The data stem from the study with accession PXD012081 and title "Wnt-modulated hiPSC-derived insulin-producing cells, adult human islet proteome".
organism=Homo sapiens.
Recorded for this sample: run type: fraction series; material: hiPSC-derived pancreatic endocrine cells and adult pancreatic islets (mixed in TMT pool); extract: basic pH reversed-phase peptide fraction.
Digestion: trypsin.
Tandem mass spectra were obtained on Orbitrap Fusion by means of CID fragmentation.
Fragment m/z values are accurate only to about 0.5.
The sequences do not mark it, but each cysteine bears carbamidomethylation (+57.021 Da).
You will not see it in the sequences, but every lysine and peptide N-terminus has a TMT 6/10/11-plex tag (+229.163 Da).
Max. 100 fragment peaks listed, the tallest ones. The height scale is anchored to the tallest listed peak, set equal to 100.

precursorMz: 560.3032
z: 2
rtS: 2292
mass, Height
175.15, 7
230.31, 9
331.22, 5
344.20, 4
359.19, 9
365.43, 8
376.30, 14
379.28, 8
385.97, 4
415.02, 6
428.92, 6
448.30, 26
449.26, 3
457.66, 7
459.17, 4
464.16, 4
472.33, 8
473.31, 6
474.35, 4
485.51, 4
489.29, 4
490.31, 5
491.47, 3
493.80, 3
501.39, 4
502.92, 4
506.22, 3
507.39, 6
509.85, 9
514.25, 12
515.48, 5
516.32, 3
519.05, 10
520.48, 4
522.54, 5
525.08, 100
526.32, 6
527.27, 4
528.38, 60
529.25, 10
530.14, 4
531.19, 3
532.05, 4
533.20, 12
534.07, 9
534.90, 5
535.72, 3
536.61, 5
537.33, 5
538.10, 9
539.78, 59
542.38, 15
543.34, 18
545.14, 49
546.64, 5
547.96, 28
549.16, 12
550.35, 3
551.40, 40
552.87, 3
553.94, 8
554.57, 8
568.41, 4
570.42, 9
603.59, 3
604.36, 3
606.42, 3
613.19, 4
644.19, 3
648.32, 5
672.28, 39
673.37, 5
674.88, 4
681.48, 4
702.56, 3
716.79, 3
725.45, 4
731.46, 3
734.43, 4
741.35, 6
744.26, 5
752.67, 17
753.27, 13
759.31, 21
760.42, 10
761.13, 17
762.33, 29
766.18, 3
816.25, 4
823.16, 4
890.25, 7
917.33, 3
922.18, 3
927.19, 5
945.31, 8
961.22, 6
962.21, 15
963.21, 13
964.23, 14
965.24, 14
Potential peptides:
1. ELAESWR	near certain
Modified residues: only the fixed ones; Backbone bonds with an ion: 6 of 6; Protein's organism: Homo sapiens; Stretches of unproven order: none
Assignments: 175.15 = y1; 331.22 = a1; 359.19 = b1; 448.30 = y3; 449.26 = y3+i; 472.33 = b2; 525.08 = b3-H2O; 543.34 = b3; 551.40 = precursor-H2O^2; 648.32 = y5; 672.28 = b4; 673.37 = b4+i; 741.35 = b5-H2O; 744.26 = y6-NH3; 759.31 = b5; 760.42 = b5+i; 761.13 = y6; 945.31 = b6